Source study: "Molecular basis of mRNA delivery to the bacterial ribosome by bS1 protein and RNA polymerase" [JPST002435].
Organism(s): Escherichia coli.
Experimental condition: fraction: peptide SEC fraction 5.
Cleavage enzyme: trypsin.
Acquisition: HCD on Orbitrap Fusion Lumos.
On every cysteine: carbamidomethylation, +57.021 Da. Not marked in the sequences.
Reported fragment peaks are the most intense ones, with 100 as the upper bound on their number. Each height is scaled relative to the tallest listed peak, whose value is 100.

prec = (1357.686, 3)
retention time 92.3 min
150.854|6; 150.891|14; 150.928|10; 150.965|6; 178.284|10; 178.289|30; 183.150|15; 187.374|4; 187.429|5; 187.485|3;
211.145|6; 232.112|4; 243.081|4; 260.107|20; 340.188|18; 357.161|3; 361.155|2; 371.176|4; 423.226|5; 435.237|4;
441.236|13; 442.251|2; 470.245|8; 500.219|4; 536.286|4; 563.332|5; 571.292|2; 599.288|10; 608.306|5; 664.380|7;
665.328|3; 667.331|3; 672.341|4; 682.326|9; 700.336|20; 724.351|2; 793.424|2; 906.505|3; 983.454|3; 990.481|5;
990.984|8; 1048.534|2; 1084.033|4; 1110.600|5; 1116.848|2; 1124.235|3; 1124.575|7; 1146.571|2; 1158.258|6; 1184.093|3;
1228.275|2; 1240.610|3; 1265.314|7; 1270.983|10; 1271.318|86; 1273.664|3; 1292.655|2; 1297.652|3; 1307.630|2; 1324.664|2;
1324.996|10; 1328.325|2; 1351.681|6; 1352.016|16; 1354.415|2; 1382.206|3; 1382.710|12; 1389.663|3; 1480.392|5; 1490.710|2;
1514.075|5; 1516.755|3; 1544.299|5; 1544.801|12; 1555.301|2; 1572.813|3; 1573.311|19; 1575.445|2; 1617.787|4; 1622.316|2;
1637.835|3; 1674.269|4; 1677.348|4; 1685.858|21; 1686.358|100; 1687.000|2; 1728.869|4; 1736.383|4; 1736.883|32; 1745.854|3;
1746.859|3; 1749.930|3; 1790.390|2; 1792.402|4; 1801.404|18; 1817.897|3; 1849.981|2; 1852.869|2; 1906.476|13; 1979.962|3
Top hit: VCPIETPEGPNIGLINSLSVYAQ[Deamidated]TNEYGFLETPYRK
Est. probability: 0.70
Could also be: VCPIETPEGPNIGLIN[Deamidated]SLSVYAQTNEYGFLETPYRK [0.15]
The doubt is over which residue is modified.
Protein's organism: Escherichia coli
Identified fragments (top candidate):
m/z 1686.358: y30++
m/z 1271.318: y34+++
m/z 1736.883: y31++
m/z 700.336: b6+
m/z 260.107: b2+
m/z 1573.311: y28++
m/z 1801.404: y32++
m/z 340.188: internal PIE
m/z 1352.016: prec-NH3+++
m/z 183.150: internal PI-CO
m/z 441.236: internal PIET
m/z 1906.476: y34++
m/z 1544.801: y27++
m/z 1382.710: y24++
m/z 599.288: b5+
m/z 682.326: b6-H2O+
m/z 990.984: y16++
m/z 470.245: b4+
m/z 664.380: y5+
m/z 211.145: internal PI
m/z 1351.681: prec-H2O+++
m/z 608.306: internal PEGPNI
m/z 1110.600: y9+
m/z 563.332: y4+
m/z 1617.787: y13+
m/z 1728.869: y14-H2O+
m/z 232.112: a2+
m/z 1792.402: y32-H2O++
m/z 371.176: internal CPI
m/z 1677.348: y30-H2O++
m/z 1084.033: y18++
m/z 500.219: internal CPIE
m/z 672.341: a6+
m/z 1572.813: b15-H2O+
m/z 667.331: internal PIETPE
m/z 1746.859: y14+
m/z 1637.835: y29++
m/z 1273.664: y10+
m/z 1297.652: y22++
m/z 1817.897: y15+
m/z 1516.755: y12+
m/z 906.505: y7+
m/z 357.161: b3+
m/z 983.454: b9+
m/z 1184.093: y20++
m/z 442.251: a4+
m/z 571.292: a5+
m/z 793.424: y6+
m/z 1307.630: b12+
m/z 1324.664: y35+++